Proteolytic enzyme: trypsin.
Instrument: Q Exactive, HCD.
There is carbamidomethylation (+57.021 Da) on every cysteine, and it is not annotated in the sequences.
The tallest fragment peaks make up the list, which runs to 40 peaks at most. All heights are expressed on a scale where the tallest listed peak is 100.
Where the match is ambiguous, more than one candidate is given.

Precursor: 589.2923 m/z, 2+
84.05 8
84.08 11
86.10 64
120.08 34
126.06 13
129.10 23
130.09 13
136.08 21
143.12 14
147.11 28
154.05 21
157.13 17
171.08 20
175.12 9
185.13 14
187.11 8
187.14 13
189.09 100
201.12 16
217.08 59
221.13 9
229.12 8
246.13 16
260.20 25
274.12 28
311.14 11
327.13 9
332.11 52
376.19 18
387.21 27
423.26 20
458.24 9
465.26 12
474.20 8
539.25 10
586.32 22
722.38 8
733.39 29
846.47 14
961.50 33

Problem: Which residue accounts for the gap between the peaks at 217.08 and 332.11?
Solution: It works out to 115.03, which fits aspartate (D) (residue mass 115.03).

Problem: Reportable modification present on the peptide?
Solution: No reportable modification.

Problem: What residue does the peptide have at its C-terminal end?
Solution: Lysine, K.

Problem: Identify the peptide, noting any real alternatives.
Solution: SEDLFYYLK [0.99]

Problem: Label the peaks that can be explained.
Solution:
| m/z | ion |
|---|---|
| 84.05 | imm(E-H2O) |
| 84.08 | imm(K-NH3) |
| 86.10 | imm(L/I) |
| 120.08 | imm(F) |
| 129.10 | y1-H2O+ |
| 130.09 | y1-NH3+ |
| 136.08 | imm(Y) |
| 147.11 | y1+ |
| 189.09 | a2+ |
| 201.12 | int(DL-CO) |
| 217.08 | b2+ |
| 229.12 | int(DL) |
| 260.20 | y2+ |
| 311.14 | int(FY) |
| 327.13 | int(YY) |
| 332.11 | b3+ |
| 376.19 | int(DLF) |
| 423.26 | y3+ |
| 474.20 | int(FYY) |
| 539.25 | int(DLFY) |
| 586.32 | y4+ |
| 733.39 | y5+ |
| 846.47 | y6+ |
| 961.50 | y7+ |

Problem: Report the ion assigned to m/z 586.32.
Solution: m/z 586.32, ion y4+, the last 4 residues (YYLK), charge 1+.

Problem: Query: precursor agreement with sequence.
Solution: Computed m/z 589.2924, giving -0.2 ppm error.

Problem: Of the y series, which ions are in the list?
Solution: y1, y2, y3, y4, y5, y6 and y7.

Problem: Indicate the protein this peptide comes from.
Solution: PWWP domain-containing protein (PSYICH_LOCUS14805, A0A9P0GLU6), residues 49 to 57.